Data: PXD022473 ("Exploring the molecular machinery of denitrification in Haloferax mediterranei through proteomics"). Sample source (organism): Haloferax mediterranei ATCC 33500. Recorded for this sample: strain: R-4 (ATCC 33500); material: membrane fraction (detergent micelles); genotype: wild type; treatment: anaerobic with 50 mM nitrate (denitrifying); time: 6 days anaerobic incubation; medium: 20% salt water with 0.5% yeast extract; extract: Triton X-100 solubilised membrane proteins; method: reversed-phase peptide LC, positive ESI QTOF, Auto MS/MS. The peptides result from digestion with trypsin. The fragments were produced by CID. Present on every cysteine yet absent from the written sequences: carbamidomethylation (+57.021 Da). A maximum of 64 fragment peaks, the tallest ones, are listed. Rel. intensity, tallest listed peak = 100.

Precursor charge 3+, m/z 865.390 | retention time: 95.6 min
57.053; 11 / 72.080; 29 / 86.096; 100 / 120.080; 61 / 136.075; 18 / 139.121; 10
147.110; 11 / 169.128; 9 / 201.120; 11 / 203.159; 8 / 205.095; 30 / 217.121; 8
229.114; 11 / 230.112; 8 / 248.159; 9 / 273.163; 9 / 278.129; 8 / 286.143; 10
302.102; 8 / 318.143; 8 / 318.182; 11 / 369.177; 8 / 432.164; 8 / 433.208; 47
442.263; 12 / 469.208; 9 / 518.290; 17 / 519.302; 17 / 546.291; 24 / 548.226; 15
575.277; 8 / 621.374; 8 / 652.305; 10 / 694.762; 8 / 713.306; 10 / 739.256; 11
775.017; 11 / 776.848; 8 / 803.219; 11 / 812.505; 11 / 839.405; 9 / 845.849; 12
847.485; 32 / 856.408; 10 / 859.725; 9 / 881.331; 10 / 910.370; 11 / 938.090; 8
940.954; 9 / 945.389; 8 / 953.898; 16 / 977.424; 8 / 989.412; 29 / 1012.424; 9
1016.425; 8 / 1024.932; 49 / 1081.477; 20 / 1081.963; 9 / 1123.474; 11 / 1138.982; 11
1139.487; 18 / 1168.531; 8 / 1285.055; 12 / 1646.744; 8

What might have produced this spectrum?
FGLDIAASEMFEDGVYHYGDETK
Conf.: 99%
Other possibilities: -

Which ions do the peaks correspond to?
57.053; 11 none / 72.080; 29 immonium V / 86.096; 100 immonium L/I / 120.080; 61 immonium F / 136.075; 18 immonium Y / 139.121; 10 none
147.110; 11 none / 169.128; 9 none / 201.120; 11 none / 203.159; 8 none / 205.095; 30 b2 / 217.121; 8 none
229.114; 11 none / 230.112; 8 internal-AAS / 248.159; 9 y2 / 273.163; 9 none / 278.129; 8 none / 286.143; 10 none
302.102; 8 none / 318.143; 8 none / 318.182; 11 b3 / 369.177; 8 none / 432.164; 8 none / 433.208; 47 b4
442.263; 12 none / 469.208; 9 none / 518.290; 17 none / 519.302; 17 none / 546.291; 24 b5 / 548.226; 15 none
575.277; 8 none / 621.374; 8 none / 652.305; 10 none / 694.762; 8 none / 713.306; 10 none / 739.256; 11 none
775.017; 11 none / 776.848; 8 none / 803.219; 11 none / 812.505; 11 none / 839.405; 9 none / 845.849; 12 y14++
847.485; 32 none / 856.408; 10 none / 859.725; 9 parent-NH3+++ / 881.331; 10 none / 910.370; 11 y15++ / 938.090; 8 none
940.954; 9 none / 945.389; 8 y16-NH3++ / 953.898; 16 y16++ / 977.424; 8 none / 989.412; 29 y17++ / 1012.424; 9 y8
1016.425; 8 y18-NH3++ / 1024.932; 49 y18++ / 1081.477; 20 y19++ / 1081.963; 9 none / 1123.474; 11 none / 1138.982; 11 y20++
1139.487; 18 y20++ 13C / 1168.531; 8 y10 / 1285.055; 12 none / 1646.744; 8 none

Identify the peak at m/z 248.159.
You are looking at y2 at m/z 248.159, which corresponds to the last 2 residues (TK), charge 1+.

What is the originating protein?
Enolase (eno, I3R8A0), residues 229 to 251.

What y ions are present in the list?
y2, y8, y10, y14, y15, y16, y17, y18, y19 and y20.